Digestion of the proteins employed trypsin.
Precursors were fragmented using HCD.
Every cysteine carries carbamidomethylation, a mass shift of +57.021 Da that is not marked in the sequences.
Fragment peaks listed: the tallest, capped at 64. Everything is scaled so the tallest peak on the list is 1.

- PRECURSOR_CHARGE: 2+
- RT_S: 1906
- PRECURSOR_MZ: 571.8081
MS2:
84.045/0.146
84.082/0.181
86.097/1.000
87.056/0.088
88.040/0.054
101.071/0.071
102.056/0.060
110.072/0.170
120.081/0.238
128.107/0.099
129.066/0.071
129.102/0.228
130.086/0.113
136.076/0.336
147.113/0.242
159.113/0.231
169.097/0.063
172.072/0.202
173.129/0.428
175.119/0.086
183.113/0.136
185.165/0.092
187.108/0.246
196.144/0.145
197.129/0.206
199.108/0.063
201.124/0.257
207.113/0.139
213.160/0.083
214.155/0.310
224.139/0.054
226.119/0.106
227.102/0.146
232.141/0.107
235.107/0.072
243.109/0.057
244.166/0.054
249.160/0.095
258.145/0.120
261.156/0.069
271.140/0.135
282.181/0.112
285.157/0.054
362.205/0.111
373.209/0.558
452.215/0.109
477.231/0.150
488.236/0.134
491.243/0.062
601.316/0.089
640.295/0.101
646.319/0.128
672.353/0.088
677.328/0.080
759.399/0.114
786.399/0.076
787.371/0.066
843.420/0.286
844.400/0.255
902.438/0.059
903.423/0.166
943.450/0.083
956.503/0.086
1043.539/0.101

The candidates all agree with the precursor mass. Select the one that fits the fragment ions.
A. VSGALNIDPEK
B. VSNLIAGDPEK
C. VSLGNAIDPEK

C, VSLGNAIDPEK.

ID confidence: 99%
Ion assignments: Imm-E-H2O (84.045), Imm-K-NH3 (84.082), Imm-L/I (86.097), Imm-N (87.056), Imm-D (88.040), Imm-E (102.056), y1-H2O (129.102), y1-NH3 (130.086), y1 (147.113), a2 (159.113), b2-H2O (169.097), b2 (187.108), GNA internal (243.109), y2-H2O (258.145), b3-H2O (282.181), LGN internal (285.157), y3 (373.209), y4 (488.236), y5 (601.316), y6 (672.353), y7 (786.399), y8 (843.420), y9 (956.503), y10 (1043.539)